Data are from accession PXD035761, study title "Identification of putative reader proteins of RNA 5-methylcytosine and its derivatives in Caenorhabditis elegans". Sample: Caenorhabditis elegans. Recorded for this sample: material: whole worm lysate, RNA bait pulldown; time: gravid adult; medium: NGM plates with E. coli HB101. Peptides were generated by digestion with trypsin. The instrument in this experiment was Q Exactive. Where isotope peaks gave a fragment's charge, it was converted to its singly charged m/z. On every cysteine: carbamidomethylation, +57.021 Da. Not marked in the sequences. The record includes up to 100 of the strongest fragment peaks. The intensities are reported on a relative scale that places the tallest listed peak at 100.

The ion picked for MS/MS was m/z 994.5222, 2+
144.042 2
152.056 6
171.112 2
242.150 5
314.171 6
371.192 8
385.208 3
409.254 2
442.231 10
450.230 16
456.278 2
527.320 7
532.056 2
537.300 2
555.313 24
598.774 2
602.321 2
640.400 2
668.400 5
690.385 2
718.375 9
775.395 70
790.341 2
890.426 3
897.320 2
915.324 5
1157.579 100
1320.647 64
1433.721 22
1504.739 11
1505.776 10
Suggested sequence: GIAELAIYPAVDPLDSTSR
Posterior probability: 99%
Modifications: none | Molecular formula: C88H142N22O30 | Calculated monoisotopic mass: 1987.0262 Da | Explained intensity: 83% | Bonds covered: 9 of 18 | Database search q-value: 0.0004 | Protein match: ATP synthase subunit beta, mitochondrial (atp-2, P46561) | Location: 397-415 | Organism: Caenorhabditis elegans | Neutral mass: 1987.030 Da | Stretches of unproven order: G1-I2, L5-A6, P9-V11, P13-D15, S16-R19
Assignments:
  450.23 y4
  775.40 y7 +PLD
  890.43 y8 +D
  1157.58 y11 +PAV
  1320.65 y12 +Y
  1433.72 y13 +I
  171.11 b2 +GI
  242.15 b3 +A
  371.19 b4 +E
  555.31 b6 +LA
  668.40 b7 +I
  537.30 b6-H2O
  527.32 a6
  640.40 a7
  314.17 int IAE
  385.21 int AELA